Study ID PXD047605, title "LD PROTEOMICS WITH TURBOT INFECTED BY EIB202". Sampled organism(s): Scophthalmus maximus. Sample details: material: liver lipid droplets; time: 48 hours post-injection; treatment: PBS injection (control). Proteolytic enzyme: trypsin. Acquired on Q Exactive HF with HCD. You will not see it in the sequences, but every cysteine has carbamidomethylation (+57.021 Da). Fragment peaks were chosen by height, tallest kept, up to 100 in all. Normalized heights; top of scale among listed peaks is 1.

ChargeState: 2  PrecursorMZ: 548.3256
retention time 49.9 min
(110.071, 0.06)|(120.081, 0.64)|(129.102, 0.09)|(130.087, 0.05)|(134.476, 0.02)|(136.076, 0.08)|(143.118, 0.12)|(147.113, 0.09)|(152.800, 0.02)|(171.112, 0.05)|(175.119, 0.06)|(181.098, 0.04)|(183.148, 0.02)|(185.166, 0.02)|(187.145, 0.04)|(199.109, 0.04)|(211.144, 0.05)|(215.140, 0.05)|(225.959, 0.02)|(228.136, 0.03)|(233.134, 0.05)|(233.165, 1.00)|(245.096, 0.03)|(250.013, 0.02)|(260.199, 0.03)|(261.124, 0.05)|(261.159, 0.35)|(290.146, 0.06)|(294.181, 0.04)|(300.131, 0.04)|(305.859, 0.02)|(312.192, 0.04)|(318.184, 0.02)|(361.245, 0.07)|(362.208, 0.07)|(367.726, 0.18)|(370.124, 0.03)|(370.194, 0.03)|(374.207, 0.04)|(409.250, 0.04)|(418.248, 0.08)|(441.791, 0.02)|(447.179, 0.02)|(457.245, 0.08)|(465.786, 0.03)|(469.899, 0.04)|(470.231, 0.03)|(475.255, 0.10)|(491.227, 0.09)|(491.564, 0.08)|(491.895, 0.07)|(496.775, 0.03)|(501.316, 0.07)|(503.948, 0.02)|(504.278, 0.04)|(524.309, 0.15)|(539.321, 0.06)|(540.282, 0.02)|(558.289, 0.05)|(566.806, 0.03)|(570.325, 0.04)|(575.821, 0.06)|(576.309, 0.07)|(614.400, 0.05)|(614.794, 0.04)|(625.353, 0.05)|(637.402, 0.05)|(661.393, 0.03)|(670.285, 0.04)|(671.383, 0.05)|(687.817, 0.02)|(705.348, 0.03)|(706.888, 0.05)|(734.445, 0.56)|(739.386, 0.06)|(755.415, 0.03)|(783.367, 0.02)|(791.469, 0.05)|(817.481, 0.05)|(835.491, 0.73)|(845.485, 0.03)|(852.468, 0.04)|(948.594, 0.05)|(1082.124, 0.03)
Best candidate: FITPIYTIK (firm)
Error: -0.9 ppm; Explained intensity: 68%; Cleavages seen: 7 of 8; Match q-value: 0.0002; Order not fixed by the main ion series: F1-I2
Identified fragments: 120.08: Imm-F; 129.10: y(1)-H2O; 130.09: y(1)-NH3; 136.08: Imm-Y; 147.11: y(1); 171.11: int(TP-CO); 181.10: int(TP-H2O); 183.15: int(PI-CO); 187.15: int(IT-CO); 199.11: int(TP); 211.14: int(PI); 215.14: int(IT); 233.17: a(2); 260.20: y(2); 261.16: b(2); 294.18: int(ITP-H2O); 312.19: int(ITP); 361.25: y(3); 362.21: b(3); 367.73: y(6)^2; 374.21: int(PIY); 409.25: y(7)-H2O^2; 418.25: y(7)^2; 465.79: y(8)-H2O^2; 475.26: int(TPIY); 524.31: y(4); 539.32: p-H2O^2; 637.40: y(5); 734.45: y(6); 817.48: y(7)-H2O; 835.49: y(7)